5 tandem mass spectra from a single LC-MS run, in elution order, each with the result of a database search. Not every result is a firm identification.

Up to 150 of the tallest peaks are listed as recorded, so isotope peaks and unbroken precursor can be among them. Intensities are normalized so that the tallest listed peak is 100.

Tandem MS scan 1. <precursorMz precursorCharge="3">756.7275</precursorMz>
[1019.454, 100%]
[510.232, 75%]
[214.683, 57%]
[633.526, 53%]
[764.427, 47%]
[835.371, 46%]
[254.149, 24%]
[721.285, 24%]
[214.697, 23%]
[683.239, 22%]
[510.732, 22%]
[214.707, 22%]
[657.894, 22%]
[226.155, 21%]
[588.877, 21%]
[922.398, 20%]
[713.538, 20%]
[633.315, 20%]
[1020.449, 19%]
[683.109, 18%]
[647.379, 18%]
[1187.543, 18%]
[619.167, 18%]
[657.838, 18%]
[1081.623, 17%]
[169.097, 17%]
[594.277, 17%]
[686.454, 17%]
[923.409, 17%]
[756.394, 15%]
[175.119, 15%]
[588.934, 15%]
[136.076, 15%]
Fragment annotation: 175.119 [y1 +R], 633.315 [y5], 835.371 [y7 +SN[+0.9840]], 922.398 [y8 +S], 1019.454 [y9 +P], 510.232 [y9^2], 1187.543 [y11 +PA], 594.277 [y11^2], 1081.623 [b11], 254.149 [b3-18], 169.097 [internal PA], 226.155 [internal PK], 510.732 [y9^2 isotope], 923.409 [y8 isotope], 1020.449 [y9 isotope]
Putative peptide: ASILTPKPVSSPAPSSN[+0.9840]GQLC[+57.0215]R
Confidence: high, 85%
PTMs: deamidation on N17 and carbamidomethylation on C21; Elemental formula: C96H162N28O33S; Precursor error: +1.2 ppm; Cleavages seen: 6 of 21; Protein: Zinc finger CCCH domain-containing protein 14 (Zc3h14, Q8BJ05); Residues whose order the peaks leave open: A1-S11, P12-A13, S16-N17, G18-C21

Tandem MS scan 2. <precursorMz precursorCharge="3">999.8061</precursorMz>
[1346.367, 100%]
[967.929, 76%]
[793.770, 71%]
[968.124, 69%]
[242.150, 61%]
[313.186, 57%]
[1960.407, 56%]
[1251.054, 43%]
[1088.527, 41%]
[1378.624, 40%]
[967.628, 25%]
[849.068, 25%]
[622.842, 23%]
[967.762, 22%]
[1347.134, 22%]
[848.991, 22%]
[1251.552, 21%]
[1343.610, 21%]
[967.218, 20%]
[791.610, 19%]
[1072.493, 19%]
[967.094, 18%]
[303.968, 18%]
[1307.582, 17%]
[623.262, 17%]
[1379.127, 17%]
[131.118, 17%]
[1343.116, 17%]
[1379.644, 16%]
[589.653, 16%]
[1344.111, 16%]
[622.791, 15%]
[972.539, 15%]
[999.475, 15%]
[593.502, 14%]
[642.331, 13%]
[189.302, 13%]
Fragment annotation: 1088.527 [y12], 1251.054 [y26^2], 1307.582 [y27^2 +L], 1343.116 [y28^2 +A], 1378.624 [y29^2 +A], 242.150 [b2 +LQ], 313.186 [b3 +A], 1251.552 [y26^2 isotope], 1343.610 [y28^2 isotope], 1344.111 [y28^2 2nd isotope], 1379.127 [y29^2 isotope]
Putative peptide: LQAALDNEAGGRPAM[+15.9949]EPGN[+0.9840]GSLDLGGDAAGR
Confidence: low, 50%
Also possible: LQAALDN[+0.9840]EAGGRPAM[+15.9949]EPGNGSLDLGGDAAGR, very low, 5%
The fragments leave the site open.

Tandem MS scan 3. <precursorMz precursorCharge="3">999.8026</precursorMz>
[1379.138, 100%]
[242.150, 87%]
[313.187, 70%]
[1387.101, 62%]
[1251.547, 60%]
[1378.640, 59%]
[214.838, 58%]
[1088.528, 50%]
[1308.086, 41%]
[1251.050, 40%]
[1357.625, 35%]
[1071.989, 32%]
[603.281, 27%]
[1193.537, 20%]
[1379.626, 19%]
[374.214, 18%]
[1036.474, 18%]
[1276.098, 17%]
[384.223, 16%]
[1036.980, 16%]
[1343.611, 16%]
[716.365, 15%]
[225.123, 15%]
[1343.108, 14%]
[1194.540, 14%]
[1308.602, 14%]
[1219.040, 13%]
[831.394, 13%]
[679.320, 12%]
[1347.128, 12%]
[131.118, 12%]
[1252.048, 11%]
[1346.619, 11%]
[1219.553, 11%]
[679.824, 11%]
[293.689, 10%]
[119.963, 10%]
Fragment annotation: 374.214 [y4], 603.281 [y7 +GGD], 716.365 [y8 +L], 831.394 [y9 +D], 1088.528 [y12 +GSL], 1357.625 [y15 +PGN[+0.9840]], 679.320 [y15^2], 1036.474 [y22^2], 1071.989 [y23^2 +A], 1193.537 [y25^2 +NE], 1251.050 [y26^2 +D], 1343.108 [y28^2 +AL], 1378.640 [y29^2 +A], 242.150 [b2 +LQ], 313.187 [b3 +A], 384.223 [b4 +A], 225.123 [b2-17], 679.824 [y15^2 isotope], 1036.980 [y22^2 isotope], 1251.547 [y26^2 isotope], 1252.048 [y26^2 2nd isotope], 1343.611 [y28^2 isotope], 1379.138 [y29^2 isotope]
Putative peptide: LQAALDNEAGGRPAM[+15.9949]EPGN[+0.9840]GSLDLGGDAAGR
Confidence: high, 85%
PTMs: oxidation on M15 and deamidation on N19; Elemental formula: C121H197N39O48S; Precursor error: -1.1 ppm; Cleavages seen: 13 of 30; Protein: Heterogeneous nuclear ribonucleoprotein U (Hnrnpu, Q8VEK3); Residues whose order the peaks leave open: L1-Q2, N7-E8, G10-E16, P17-N19, G20-L22, G25-D27, A28-R31

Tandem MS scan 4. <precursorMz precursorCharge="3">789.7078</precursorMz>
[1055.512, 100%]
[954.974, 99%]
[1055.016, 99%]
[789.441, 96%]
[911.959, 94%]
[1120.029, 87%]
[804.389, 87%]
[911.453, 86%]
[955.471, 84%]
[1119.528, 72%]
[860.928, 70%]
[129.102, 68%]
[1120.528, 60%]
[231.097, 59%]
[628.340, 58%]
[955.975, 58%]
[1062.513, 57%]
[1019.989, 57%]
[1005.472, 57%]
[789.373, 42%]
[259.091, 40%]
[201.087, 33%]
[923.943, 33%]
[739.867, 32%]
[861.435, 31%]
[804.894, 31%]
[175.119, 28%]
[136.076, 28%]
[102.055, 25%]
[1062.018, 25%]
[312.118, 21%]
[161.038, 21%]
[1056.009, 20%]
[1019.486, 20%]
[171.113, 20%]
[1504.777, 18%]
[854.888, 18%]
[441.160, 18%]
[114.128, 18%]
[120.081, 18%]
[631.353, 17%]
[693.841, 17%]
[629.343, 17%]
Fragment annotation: 175.119 [y1 +R], 631.353 [y6], 739.867 [y13^2], 804.389 [y14^2 +Q[+0.9840]], 860.928 [y15^2 +L], 911.453 [y16^2 +T], 954.974 [y17^2 +S], 1019.486 [y18^2 +E], 1055.016 [y19^2 +A], 1119.528 [y20^2 +E], 259.091 [b2 +EE], 312.118 [b3-18], 441.160 [b4-18], 102.055 [a1], 231.097 [a2], 201.087 [internal EA], 120.081 [F immonium], 804.894 [y14^2 isotope], 861.435 [y15^2 isotope], 911.959 [y16^2 isotope], 955.471 [y17^2 isotope], 955.975 [y17^2 2nd isotope], 1055.512 [y19^2 isotope], 1056.009 [y19^2 2nd isotope], 1120.029 [y20^2 isotope], 1120.528 [y20^2 2nd isotope]
Putative peptide: EEAESTLQ[+0.9840]SFRQDVDNASLAR
Confidence: high, 95%
PTMs: deamidation on Q8; Elemental formula: C97H155N29O40; Precursor error: +1.2 ppm; Cleavages seen: 10 of 20; Protein: Vimentin (Vim, P20152); Residues whose order the peaks leave open: S9-D15, N16-A20

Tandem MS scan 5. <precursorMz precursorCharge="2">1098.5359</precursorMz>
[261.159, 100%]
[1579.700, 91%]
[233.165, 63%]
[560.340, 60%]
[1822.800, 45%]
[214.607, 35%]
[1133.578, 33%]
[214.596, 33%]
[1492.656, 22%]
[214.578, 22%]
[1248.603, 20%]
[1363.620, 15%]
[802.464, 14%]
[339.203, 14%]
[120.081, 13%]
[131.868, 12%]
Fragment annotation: 560.340 [y5], 802.464 [y7 +EI], 1133.578 [y10 +SED], 1248.603 [y11 +N[+0.9840]], 1363.620 [y12 +D], 1492.656 [y13 +E], 1579.700 [y14 +S], 1822.800 [y17 +GSV], 261.159 [b2 +FI], 233.165 [a2], 120.081 [F immonium]
Putative peptide: FIIGSVSEDN[+0.9840]SEDEISNLVK
Confidence: high, 90%
PTMs: deamidation on N10; Elemental formula: C94H150N22O38; Precursor error: +4.1 ppm; Cleavages seen: 9 of 19; Protein: Acetyl-CoA carboxylase 1 (Acaca, Q5SWU9); Residues whose order the peaks leave open: F1-I2, G4-V6, S11-D13, E14-I15, S16-K20

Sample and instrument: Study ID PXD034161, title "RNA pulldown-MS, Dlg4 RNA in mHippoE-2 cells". Species: Mus musculus. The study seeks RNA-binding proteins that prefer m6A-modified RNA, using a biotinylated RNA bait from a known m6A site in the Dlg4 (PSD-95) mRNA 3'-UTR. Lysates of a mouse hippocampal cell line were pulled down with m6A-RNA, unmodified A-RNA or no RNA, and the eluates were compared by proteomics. Experimental condition: strain: mHippoE-2; material: hippocampal cell line lysate; extract: RNA pulldown, streptavidin-agarose, biotin elution. The proteins were cleaved with trypsin. The mass spectrometer was Q Exactive HF.